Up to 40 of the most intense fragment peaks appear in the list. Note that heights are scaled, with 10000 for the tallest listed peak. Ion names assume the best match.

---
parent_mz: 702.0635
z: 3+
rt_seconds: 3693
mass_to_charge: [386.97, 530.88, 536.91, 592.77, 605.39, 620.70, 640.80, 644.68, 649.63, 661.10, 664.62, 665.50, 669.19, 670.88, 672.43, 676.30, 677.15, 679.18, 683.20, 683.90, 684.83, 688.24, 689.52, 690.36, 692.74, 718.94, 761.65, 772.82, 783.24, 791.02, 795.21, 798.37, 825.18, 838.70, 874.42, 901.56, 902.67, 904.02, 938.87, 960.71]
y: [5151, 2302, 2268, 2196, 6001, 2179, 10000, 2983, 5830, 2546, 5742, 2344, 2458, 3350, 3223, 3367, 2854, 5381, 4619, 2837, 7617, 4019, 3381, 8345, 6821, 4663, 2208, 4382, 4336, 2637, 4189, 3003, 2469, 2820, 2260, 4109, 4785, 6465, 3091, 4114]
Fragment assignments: 640.80 = y16+++, 664.62 = y17+++, 718.94 = y12++, 783.24 = y13++, 901.56 = y8+, 904.02 = y15++, 960.71 = y16++
Top hit: IALIEKC[+57.0215]EFVEGADKLLR (0.90)
Modified residues: carbamidomethylation on C7
Elemental formula: C94H158N24O28S
Monoisotopic mass: 2103.1398 Da
Backbone bonds with an ion: 6 of 17
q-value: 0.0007

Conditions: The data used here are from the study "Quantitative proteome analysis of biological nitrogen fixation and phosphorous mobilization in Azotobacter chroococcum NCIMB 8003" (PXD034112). Sample conditions: organism: Azotobacter chroococcum; strain: NCIMB 8003; material: cells. Digestion was done with trypsin. Note that the data were acquired on Orbitrap Fusion with CID fragmentation. Fragment masses are of low resolution, good to about 0.5 m/z.